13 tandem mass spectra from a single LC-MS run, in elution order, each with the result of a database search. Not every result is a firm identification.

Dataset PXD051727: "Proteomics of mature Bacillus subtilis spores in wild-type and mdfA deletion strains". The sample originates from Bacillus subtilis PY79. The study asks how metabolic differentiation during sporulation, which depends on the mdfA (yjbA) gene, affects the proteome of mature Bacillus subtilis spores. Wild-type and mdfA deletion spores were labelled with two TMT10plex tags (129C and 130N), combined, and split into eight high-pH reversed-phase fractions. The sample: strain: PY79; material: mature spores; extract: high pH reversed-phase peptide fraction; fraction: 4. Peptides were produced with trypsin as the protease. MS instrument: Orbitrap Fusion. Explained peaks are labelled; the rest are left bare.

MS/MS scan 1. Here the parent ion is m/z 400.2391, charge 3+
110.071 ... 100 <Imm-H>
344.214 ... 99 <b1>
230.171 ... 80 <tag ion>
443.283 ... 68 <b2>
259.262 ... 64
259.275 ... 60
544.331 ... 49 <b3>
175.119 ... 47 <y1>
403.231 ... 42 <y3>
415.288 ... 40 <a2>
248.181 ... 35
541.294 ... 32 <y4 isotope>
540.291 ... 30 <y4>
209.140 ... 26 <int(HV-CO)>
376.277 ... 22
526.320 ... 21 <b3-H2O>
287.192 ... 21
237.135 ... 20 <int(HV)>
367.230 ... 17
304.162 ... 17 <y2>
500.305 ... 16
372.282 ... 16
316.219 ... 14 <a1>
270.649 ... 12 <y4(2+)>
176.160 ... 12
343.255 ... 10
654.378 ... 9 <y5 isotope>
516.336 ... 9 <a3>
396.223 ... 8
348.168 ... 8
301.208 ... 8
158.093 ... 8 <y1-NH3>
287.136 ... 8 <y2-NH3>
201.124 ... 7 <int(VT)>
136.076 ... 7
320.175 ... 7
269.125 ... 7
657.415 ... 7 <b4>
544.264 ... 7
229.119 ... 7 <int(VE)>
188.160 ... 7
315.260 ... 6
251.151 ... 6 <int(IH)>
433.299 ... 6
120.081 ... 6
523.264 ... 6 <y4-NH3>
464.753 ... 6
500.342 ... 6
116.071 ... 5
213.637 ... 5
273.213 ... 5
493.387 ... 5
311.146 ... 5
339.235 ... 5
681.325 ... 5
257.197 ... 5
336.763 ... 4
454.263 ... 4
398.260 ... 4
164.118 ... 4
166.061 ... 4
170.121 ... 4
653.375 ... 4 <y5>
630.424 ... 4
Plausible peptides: {"[TMT6plex]-NVTIHVER at M+2": 0.99}
Formula: C49[13C]4H90N15[15N]O15 | Species: Bacillus subtilis | Neutral mass: 1197.695 Da (M+2 peak)

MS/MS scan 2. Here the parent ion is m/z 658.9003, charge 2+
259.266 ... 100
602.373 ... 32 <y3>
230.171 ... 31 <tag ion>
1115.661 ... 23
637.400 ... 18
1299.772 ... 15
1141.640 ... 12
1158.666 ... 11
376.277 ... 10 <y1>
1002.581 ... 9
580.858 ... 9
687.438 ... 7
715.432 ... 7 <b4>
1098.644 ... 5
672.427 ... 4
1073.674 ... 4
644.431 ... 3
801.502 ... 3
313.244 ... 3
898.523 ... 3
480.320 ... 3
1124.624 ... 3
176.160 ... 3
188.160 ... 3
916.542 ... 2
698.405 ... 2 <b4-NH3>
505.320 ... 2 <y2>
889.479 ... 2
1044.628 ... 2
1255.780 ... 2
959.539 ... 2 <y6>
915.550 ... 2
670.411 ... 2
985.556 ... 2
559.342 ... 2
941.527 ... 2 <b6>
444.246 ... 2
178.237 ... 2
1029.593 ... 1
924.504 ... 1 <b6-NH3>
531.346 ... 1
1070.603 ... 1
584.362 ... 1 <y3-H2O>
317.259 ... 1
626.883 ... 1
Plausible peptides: {"[TMT6plex]-KEVEPEK[TMT6plex]": 0.40, "K[TMT6plex]EVEPEK[TMT6plex]": 0.20, "other": 0.40}
Neutral mass: 1315.786 Da

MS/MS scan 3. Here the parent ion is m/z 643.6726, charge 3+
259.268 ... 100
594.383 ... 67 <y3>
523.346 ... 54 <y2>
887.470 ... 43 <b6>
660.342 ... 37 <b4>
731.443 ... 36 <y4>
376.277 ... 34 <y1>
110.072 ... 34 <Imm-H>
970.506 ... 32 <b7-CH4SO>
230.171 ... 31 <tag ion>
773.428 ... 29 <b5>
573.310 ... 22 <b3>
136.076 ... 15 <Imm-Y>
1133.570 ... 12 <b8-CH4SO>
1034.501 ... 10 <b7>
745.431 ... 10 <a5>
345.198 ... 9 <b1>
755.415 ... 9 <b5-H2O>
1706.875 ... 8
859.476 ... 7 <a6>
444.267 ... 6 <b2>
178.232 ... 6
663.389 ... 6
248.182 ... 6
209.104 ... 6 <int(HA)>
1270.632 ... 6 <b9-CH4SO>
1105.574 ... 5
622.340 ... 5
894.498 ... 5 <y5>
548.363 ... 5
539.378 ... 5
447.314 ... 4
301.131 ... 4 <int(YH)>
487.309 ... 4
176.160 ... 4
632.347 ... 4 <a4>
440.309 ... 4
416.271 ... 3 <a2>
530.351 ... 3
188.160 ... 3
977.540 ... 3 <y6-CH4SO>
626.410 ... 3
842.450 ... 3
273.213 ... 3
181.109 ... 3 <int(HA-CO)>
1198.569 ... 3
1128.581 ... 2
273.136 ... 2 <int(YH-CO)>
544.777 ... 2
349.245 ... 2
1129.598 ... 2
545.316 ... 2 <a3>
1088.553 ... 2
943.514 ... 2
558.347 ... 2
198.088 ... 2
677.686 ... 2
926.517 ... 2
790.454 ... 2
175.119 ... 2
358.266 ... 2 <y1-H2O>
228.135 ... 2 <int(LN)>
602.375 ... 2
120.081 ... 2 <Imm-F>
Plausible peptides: {"[TMT6plex]-DVESLNM[Oxidation]YHAFK[TMT6plex] at M+1": 0.99}
Formula: C81[13C]8H136N18[15N]2O25S | Species: Bacillus subtilis | Neutral mass: 1927.996 Da (M+1 peak)

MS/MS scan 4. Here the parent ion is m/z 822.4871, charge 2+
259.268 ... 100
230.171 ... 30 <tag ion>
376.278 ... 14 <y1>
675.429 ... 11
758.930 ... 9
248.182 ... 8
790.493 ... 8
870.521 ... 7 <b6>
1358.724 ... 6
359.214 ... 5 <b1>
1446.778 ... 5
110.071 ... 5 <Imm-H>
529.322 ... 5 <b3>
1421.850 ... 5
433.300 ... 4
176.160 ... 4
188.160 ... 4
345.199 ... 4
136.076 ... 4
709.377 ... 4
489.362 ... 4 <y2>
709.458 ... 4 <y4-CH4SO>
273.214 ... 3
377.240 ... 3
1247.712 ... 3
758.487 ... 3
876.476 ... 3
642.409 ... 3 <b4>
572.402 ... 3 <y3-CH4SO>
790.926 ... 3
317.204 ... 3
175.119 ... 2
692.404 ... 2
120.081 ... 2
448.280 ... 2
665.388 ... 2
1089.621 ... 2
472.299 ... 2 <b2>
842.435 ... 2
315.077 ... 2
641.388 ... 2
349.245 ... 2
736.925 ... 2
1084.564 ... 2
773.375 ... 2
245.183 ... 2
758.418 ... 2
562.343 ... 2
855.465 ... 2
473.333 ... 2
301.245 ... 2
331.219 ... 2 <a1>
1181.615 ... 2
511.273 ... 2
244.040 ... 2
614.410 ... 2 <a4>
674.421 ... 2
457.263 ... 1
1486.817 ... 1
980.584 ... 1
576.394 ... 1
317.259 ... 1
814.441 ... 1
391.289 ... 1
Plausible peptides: {"[TMT6plex]-ELGIIDHM[Oxidation]IK[TMT6plex] at M+1": 0.85, "other": 0.15}
Formula: C68[13C]8H129N15[15N]2O20S | Species: Bacillus subtilis | Neutral mass: 1642.960 Da (M+1 peak)

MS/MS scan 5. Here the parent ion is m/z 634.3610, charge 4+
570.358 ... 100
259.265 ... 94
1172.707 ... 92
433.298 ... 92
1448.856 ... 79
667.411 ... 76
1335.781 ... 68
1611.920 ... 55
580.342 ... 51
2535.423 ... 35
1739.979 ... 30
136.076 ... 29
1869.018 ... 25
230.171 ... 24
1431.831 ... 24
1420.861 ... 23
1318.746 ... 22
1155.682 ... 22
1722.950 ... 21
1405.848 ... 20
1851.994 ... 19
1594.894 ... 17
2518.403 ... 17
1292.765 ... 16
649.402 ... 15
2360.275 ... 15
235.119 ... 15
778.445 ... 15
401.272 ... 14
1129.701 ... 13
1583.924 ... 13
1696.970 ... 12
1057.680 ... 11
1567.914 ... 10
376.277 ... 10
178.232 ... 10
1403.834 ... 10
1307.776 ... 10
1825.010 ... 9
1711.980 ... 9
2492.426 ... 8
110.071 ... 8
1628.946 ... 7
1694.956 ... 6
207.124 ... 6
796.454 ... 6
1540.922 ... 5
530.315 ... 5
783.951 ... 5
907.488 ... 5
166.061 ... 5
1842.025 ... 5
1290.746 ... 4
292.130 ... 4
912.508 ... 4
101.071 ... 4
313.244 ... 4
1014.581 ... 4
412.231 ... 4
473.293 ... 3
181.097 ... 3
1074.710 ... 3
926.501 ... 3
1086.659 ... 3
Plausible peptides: no confident match
Neutral mass: 2533.415 Da

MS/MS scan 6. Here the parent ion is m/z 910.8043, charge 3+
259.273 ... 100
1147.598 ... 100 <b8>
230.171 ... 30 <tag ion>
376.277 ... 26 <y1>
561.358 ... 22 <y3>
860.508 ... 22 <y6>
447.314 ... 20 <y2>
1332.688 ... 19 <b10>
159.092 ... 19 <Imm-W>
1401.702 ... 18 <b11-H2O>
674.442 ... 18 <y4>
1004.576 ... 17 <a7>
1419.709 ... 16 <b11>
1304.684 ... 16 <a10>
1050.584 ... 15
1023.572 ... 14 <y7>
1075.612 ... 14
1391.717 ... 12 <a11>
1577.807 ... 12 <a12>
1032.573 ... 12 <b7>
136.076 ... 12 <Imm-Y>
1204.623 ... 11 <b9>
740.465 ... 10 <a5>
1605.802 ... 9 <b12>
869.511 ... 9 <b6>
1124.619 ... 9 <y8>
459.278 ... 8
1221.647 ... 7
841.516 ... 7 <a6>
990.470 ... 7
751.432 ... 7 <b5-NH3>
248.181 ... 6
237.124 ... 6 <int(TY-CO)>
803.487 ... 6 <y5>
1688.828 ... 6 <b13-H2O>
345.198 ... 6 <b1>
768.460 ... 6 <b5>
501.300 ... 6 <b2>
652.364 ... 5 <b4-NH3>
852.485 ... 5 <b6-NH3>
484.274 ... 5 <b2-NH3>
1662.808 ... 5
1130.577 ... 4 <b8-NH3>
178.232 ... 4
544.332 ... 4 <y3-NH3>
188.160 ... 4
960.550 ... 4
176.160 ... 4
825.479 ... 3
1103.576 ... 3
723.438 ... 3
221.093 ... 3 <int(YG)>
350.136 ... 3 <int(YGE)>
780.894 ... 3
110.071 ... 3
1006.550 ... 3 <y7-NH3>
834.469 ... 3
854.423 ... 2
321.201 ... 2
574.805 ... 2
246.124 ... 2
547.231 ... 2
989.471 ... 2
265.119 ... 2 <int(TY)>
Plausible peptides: {"[TMT6plex]-DRPAVTYN[Deamidated]GQSWTYGELNAK[TMT6plex] at M+1": 0.90}
Formula: C116[13C]8H187N29[15N]2O38 | Neutral mass: 2729.391 Da (M+1 peak)

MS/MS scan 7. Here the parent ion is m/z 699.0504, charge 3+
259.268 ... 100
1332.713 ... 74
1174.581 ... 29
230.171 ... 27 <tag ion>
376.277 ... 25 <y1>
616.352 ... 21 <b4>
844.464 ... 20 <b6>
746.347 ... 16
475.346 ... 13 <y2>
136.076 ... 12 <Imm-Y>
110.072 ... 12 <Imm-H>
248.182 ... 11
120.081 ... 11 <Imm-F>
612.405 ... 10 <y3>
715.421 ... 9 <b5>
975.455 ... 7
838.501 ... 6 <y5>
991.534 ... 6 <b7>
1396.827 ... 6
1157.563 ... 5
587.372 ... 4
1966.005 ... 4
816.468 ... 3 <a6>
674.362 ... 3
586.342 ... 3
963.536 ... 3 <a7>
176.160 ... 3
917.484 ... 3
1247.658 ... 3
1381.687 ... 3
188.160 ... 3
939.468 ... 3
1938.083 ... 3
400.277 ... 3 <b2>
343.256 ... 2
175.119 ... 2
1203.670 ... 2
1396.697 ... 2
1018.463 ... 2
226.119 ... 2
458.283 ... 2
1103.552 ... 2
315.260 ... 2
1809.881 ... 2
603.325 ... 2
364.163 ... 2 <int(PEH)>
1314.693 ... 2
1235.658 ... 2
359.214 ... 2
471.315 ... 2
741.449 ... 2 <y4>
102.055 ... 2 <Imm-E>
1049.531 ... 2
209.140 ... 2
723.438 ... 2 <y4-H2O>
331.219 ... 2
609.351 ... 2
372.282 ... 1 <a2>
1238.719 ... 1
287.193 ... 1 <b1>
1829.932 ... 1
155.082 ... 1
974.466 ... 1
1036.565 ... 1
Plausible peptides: {"[TMT6plex]-GITDVEFYTPEHVK[TMT6plex] at M+2": 0.99}
Formula: C91[13C]8H151N19[15N]2O28 | Species: Bacillus subtilis | Neutral mass: 2094.129 Da (M+2 peak)

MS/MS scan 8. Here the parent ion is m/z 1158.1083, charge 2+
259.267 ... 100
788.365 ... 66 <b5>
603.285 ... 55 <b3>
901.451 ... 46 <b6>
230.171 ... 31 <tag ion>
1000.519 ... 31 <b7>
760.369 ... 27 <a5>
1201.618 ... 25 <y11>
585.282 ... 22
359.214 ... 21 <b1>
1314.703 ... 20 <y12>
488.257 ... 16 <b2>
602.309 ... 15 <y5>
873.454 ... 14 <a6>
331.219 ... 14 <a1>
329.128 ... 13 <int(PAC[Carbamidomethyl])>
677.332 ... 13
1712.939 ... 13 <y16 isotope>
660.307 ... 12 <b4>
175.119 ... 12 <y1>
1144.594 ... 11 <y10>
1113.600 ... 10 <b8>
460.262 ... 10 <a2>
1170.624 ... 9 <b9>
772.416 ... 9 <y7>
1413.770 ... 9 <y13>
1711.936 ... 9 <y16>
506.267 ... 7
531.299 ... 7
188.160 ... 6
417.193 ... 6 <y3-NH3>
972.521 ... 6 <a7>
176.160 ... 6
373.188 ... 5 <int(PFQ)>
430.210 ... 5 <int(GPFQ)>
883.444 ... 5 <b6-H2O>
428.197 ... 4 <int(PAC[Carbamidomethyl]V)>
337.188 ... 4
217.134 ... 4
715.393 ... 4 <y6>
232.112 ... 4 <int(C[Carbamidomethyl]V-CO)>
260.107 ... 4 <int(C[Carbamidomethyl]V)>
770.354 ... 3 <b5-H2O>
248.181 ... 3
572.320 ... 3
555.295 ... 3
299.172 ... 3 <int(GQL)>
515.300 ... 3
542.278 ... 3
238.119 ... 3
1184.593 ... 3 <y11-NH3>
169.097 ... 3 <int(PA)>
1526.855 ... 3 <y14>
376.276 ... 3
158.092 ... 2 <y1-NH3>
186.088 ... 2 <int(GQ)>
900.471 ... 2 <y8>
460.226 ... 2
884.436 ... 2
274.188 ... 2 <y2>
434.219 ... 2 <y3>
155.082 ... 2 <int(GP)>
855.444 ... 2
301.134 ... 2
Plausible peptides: {"[TMT6plex]-EEDGQLVLGPFQGLPAC[Carbamidomethyl]VR at M+1": 0.99}
Formula: C99[13C]4H165N26[15N]O31S | Species: Bacillus subtilis | Neutral mass: 2314.202 Da (M+1 peak)

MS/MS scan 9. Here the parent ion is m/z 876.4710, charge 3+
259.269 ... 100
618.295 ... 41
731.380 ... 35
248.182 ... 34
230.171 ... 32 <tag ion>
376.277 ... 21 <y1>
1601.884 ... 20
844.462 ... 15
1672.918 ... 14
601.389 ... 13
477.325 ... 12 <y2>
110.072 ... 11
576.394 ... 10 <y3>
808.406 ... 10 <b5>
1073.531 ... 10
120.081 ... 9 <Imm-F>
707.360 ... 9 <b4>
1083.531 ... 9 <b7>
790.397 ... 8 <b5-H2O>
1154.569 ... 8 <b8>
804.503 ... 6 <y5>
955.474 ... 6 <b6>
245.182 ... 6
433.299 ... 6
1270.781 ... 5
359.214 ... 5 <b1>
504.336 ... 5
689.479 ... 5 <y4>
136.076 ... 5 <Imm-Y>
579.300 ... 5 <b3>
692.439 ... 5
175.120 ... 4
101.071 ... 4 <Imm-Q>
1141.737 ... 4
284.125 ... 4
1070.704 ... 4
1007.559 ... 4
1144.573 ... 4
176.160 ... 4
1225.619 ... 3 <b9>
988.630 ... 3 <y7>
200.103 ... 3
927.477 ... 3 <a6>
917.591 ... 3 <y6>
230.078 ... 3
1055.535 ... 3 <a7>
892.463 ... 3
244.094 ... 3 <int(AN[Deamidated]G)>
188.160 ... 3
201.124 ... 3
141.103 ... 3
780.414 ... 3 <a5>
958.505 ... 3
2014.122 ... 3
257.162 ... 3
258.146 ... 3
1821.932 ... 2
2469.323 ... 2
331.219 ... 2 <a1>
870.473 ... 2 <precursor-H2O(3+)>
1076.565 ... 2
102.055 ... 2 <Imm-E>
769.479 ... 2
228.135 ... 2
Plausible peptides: {"[TMT6plex]-EGYQTFQAAN[Deamidated]GLQ[Deamidated]ALDIVTK[TMT6plex]": 0.55, "[TMT6plex]-EGYQTFQAAN[Deamidated]GLQALDIVTK[TMT6plex] at M+1": 0.40}
Species: Bacillus subtilis | Neutral mass: 2626.391 Da

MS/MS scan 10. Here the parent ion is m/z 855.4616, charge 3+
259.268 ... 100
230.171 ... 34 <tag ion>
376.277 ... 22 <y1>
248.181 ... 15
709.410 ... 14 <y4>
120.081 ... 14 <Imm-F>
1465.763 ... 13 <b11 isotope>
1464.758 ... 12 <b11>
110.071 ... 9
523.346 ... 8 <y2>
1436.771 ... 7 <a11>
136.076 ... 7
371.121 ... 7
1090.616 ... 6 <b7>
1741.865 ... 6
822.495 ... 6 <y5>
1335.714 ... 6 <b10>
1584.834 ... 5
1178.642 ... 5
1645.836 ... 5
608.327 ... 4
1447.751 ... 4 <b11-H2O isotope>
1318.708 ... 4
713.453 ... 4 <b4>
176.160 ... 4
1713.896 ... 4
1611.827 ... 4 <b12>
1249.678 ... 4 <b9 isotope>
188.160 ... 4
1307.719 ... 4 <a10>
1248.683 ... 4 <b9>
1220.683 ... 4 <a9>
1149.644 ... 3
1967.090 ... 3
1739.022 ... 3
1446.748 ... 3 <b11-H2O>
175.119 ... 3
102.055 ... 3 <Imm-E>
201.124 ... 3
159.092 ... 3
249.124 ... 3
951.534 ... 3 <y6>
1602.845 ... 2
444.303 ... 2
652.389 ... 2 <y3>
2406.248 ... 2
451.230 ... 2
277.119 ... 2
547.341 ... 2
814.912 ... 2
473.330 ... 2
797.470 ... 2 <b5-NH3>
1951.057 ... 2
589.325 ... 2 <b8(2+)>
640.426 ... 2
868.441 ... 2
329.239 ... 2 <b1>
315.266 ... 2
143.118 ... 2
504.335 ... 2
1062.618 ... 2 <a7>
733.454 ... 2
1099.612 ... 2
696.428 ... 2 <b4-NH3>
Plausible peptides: {"[TMT6plex]-VIRDTFESASEFELGEFK[TMT6plex] at M+2": 0.99}
Formula: C111[13C]8H182N24[15N]2O36 | Species: Bacillus subtilis | Neutral mass: 2563.363 Da (M+2 peak)

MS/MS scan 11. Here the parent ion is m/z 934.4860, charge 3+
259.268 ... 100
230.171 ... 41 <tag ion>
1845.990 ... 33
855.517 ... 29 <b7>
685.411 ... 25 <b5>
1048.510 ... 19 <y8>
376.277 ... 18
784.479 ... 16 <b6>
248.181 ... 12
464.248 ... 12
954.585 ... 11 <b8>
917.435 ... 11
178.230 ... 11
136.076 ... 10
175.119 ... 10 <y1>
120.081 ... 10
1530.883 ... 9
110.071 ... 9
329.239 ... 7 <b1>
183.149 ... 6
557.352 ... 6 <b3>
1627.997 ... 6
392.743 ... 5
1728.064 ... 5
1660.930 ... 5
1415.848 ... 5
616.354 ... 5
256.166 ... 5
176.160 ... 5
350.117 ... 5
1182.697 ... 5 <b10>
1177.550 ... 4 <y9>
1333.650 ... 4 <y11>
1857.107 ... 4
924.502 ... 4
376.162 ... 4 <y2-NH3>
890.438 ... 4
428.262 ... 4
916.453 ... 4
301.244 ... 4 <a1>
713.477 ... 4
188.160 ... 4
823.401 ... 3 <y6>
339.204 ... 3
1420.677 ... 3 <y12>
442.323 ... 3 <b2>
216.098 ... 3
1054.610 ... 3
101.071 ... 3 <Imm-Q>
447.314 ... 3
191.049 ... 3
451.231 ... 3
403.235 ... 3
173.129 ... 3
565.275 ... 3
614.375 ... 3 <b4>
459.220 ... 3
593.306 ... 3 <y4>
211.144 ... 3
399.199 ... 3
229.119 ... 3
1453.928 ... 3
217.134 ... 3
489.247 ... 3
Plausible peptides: {"[TMT6plex]-VLDGAVAVLDAQSGVEPQTETVW[Dioxidation]R": 0.90}
Formula: C119[13C]4H198N31[15N]O42 | Species: Bacillus subtilis | Neutral mass: 2800.436 Da

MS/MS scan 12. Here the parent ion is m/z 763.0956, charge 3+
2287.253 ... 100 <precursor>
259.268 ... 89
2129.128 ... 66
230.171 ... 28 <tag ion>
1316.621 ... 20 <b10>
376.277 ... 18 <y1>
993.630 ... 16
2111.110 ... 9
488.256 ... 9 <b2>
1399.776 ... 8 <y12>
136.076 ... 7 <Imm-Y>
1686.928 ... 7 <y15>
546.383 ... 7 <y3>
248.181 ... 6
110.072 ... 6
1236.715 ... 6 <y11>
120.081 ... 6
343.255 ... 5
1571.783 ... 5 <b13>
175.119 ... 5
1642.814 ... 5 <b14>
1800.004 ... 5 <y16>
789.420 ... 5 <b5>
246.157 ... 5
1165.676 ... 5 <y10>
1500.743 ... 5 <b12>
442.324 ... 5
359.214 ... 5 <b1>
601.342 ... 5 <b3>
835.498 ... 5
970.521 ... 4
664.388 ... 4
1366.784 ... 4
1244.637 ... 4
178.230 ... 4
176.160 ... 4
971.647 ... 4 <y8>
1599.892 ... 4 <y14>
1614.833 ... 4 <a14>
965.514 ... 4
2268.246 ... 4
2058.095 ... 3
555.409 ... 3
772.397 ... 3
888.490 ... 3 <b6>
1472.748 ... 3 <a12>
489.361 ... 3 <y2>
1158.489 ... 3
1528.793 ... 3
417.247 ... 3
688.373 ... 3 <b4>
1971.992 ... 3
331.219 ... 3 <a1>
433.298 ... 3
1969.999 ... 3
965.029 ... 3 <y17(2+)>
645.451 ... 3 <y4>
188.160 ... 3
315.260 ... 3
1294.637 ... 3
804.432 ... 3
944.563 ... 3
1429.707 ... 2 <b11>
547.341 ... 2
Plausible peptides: {"[TMT6plex]-EEISTVYAGDIAAAVGLK[TMT6plex] with a sodium ion in place of a proton (+21.982 Da); the site is not settled": 0.90}
Species: Bacillus subtilis | Neutral mass: 2286.265 Da

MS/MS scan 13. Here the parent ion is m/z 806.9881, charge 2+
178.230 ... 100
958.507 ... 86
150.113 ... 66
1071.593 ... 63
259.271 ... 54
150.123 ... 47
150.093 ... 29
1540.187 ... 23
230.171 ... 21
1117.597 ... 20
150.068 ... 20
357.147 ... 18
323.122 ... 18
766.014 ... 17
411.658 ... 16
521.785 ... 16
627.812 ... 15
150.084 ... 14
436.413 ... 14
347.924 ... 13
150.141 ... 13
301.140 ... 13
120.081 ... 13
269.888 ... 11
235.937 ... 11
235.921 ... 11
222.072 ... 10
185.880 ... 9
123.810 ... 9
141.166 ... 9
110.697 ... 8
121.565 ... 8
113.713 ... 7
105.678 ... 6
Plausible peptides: no reliable match
Neutral mass: 1611.962 Da